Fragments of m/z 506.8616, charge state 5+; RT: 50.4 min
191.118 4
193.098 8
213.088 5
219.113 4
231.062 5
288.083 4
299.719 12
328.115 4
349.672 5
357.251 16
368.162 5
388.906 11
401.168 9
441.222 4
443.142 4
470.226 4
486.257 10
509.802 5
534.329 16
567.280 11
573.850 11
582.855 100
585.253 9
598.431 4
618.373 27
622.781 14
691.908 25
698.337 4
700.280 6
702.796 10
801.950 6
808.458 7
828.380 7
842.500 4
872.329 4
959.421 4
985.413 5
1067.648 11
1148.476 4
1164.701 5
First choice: IKDEPDDDGYFAPPKEDIKPLK (0.99)
PTMs: none
Chemical formula: C115H176N26O38
Calculated mass: 2529.2639 Da
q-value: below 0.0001
Neutral mass: 2529.272 Da
Order taken from the database: I1-E4, P5-D6, P14-K15, E16-D17, I18-K19, P20-K22
Peak annotations: 191.118 = FA-CO internal, 213.088 = PD internal, 219.113 = FA internal, 231.062 = DD internal, 288.083 = DDG internal, 299.719 = y5²⁺, 328.115 = PDD internal, 349.672 = b6²⁺, 357.251 = y3, 368.162 = GYF internal, 388.906 = y10³⁺, 443.142 = PDDD internal, 470.226 = KDEP internal, 486.257 = b4, 534.329 = y9²⁺, 567.280 = PPKED internal, 573.850 = y10-H2O²⁺, 582.855 = y10²⁺, 598.431 = y5, 618.373 = y11²⁺, 691.908 = y12²⁺, 698.337 = b6, 801.950 = y14²⁺, 842.500 = y7, 985.413 = b9, 1067.648 = y9, 1148.476 = b10, 1164.701 = y10

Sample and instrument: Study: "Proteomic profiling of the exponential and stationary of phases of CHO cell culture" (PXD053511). Taxon: Cricetulus griseus. Experimental condition: strain: CHO-K1GS (non-antibody producing); material: cell pellet; medium: CD FortiCHO with 4 mM L-glutamine; treatment: cycloheximide before harvest; dose: 100 µg/ml for 5 min; time: 96 h (exponential phase). Cleaved with trypsin. Acquired on Orbitrap Eclipse with HCD.